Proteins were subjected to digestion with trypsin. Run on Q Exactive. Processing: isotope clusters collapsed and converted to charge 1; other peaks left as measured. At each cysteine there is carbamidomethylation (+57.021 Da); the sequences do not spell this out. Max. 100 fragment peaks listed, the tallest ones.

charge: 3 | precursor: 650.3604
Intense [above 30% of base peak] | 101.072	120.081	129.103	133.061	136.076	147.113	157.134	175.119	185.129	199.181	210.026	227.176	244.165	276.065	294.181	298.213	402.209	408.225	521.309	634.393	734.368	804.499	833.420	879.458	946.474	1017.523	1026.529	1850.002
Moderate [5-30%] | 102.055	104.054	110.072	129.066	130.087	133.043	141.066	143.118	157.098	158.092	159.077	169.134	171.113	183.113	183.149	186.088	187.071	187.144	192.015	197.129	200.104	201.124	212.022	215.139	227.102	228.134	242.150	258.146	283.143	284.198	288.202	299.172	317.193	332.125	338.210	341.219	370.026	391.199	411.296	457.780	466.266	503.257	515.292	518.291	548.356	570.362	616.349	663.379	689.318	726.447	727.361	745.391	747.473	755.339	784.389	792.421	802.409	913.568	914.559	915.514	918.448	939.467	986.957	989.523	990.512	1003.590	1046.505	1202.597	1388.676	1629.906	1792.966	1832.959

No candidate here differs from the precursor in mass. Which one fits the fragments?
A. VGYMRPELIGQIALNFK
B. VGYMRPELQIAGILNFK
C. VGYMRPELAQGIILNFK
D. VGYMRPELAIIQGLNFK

Option C, VGYMRPELAQGIILNFK. The number of matched b and y ions is 10 for A, 11 for B, 15 for C and 11 for D.

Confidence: 99%
Fragment matches: 101.072 [imm Q]; 102.055 [imm E]; 104.054 [imm M]; 120.081 [imm F]; 129.103 [a2]; 130.087 [y1-NH3]; 136.076 [imm Y]; 147.113 [y1]; 157.098 [b2]; 284.198 [internal GII]; 294.181 [y2]; 299.172 [internal QGI]; 341.219 [internal ILN]; 391.199 [y3-NH3]; 408.225 [y3]; 521.309 [y4]; 634.393 [y5]; 663.379 [y12-NH3++]; 747.473 [y6]; 804.499 [y7]; 946.474 [b8]; 989.523 [a9]; 1003.590 [y9]; 1017.523 [b9]; 1202.597 [b11]; 1629.906 [y14]; 1792.966 [y15]; 1832.959 [y16-NH3]; 1850.002 [y16]